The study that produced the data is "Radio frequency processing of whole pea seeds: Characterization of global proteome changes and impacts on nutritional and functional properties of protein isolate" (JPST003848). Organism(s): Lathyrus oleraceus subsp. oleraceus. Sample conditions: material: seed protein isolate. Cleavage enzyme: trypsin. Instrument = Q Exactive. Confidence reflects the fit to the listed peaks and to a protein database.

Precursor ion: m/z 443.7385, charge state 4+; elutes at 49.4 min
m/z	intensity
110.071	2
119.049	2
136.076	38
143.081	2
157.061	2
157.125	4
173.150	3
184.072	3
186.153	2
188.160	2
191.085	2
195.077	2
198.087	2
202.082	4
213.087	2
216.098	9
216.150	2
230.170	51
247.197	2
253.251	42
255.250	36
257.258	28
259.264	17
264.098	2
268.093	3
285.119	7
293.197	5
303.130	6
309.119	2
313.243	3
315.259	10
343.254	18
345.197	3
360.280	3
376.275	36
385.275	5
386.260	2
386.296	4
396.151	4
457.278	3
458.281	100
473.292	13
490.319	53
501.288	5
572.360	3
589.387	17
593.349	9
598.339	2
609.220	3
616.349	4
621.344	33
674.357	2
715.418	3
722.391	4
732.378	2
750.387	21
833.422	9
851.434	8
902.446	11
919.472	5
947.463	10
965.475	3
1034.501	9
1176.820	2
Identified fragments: y1 = 376.275, y2 = 490.319, y3 = 589.387, b1 = 343.254, b2 = 458.281, b3 = 621.344, b4 = 750.387, b5 = 851.434, b6 = 965.475, y2-NH3 = 473.292, y3-NH3 = 572.360, b4-H2O = 732.378, b5-H2O = 833.422, b6-H2O = 947.463, b7-H2O = 1034.501, a1 = 315.259, a3 = 593.349, a4 = 722.391, int. NS-H2O = 184.072, int. TN-H2O = 198.087, int. NS = 202.082, int. TN = 216.098, int. TNS-H2O = 285.119, int. TNS = 303.130, immonium Y = 136.076, tag ion = 230.170
Best hit: (tmt)-IDYETNSMVNK(tmt), probability 0.99
Modifications: a TMT 6/10/11-plex tag on the N-terminus and a TMT 6/10/11-plex tag on K11
Chemical formula: C71[13C]8H128N16[15N]2O25S
Explained intensity: 68%
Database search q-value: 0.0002
Residues whose order the peaks leave open: S7-M8